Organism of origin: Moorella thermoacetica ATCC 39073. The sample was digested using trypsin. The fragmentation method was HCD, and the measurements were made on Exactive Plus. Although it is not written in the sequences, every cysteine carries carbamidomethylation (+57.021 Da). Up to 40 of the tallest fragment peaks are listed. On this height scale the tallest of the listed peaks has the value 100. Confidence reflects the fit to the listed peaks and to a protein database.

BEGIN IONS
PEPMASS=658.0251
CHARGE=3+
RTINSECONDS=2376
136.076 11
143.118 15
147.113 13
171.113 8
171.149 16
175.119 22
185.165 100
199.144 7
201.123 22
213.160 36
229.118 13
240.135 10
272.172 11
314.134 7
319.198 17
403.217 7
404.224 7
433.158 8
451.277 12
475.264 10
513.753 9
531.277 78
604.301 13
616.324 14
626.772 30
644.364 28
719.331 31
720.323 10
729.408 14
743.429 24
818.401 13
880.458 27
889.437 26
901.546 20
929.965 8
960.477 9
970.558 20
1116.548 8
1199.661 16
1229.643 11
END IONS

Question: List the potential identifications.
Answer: {"VLSSEEKTQGGIVLPDTAK": "very strong, 99%"}

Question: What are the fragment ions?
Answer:
ion	m/z
a2	185.165
y5	531.277
b2	213.160
y6	644.364
y17(2+)	880.458
y7	743.429
y2-17	201.123
y10	970.558
y3	319.198
y12	1199.661
internal GI-28	143.118
y1	147.113
b12	1229.643
internal GI	171.113
b11	1116.548
internal SSEE	433.158
internal PDT	314.134

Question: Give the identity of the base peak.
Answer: m/z 185.165 represents a2, namely the first 2 residues (VL), charge 1+, minus CO.

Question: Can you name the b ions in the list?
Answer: b2, b11 and b12.